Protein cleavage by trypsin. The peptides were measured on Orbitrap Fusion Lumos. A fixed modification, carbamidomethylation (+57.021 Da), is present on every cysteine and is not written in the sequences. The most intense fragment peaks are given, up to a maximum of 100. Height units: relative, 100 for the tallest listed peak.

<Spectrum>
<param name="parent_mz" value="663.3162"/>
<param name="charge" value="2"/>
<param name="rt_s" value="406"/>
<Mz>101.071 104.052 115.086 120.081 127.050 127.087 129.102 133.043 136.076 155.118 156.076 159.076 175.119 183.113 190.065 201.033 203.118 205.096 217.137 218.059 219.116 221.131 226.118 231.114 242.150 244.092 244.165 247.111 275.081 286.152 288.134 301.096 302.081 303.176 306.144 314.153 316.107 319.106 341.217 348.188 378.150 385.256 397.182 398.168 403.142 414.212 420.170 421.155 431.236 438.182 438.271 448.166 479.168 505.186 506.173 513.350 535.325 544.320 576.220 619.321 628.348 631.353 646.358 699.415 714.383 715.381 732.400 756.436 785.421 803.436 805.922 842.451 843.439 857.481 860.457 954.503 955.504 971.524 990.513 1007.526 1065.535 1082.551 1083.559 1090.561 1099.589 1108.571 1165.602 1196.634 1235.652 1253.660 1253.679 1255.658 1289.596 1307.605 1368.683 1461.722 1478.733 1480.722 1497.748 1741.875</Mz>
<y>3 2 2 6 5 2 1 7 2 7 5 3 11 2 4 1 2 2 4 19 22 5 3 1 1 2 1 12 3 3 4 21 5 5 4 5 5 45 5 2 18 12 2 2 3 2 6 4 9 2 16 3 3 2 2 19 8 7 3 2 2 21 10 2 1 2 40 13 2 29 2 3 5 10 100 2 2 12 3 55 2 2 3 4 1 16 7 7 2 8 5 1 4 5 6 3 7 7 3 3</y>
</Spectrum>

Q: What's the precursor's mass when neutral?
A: Using (m/z − 1.00728) × 2, the mass is 1324.618 Da.

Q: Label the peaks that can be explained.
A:
- 175.119: y1
- 303.176: y2
- 431.236: y3
- 544.320: y4
- 631.353: y5
- 732.400: y6
- 803.436: y7
- 860.457: y8
- 1007.526: y9
- 1108.571: y10
- 1165.602: y11
- 218.059: b2
- 319.106: b3
- 286.152: y2-NH3
- 414.212: y3-NH3
- 714.383: y6-H2O
- 785.421: y7-H2O
- 842.451: y8-H2O
- 843.439: y8-NH3
- 1090.561: y10-H2O
- 301.096: b3-H2O
- 448.166: b4-H2O
- 505.186: b5-H2O
- 576.220: b6-H2O
- 133.043: a1
- 190.065: a2
- 159.076: int GT
- 205.096: int FG
- 242.150: int LQ
- 288.134: int GTF-H2O
- 306.144: int GTF
- 101.071: imm(Q)
- 120.081: imm(F)

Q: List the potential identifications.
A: {"CGTFGATSLQQR": 0.99}